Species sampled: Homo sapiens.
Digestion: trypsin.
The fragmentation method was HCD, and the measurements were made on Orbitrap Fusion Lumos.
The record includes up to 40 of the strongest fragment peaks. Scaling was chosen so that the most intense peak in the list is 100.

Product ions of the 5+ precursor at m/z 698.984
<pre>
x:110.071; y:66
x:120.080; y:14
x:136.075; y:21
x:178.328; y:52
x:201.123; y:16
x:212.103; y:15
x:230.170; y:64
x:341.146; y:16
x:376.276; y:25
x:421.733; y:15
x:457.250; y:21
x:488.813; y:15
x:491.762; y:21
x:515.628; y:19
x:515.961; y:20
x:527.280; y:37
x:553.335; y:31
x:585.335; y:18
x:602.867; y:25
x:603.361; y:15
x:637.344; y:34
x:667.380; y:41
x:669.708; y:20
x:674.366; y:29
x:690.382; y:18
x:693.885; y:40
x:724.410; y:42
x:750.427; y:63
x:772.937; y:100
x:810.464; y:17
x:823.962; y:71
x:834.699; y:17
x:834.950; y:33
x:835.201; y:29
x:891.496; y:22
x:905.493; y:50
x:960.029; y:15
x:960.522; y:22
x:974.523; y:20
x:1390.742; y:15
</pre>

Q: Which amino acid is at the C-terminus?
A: The residue is lysine (K).

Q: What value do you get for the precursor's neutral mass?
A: 3489.884 Da, where the mass equals 5 times (m/z − 1.00728).

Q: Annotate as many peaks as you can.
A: H immonium (110.071), F immonium (120.080), Y immonium (136.075), int(PN) (212.103), tag ion (230.170), int(PNE) (341.146), y1 (376.276), y4++ (488.813), y9+++ (515.628), y9+++ isotope (515.961), y5++ (553.335), y6++ (602.867), b7++ (637.344), b8++ (693.885), y8++ (724.410), b9++ (750.427), y9++ (772.937), b10++ (823.962), b11++ (905.493)

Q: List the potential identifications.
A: [+229.1629]-EGQEENK[+229.1629]ILFYHPNEVEK[+229.1629]NEK[+229.1629] (very strong, 99%)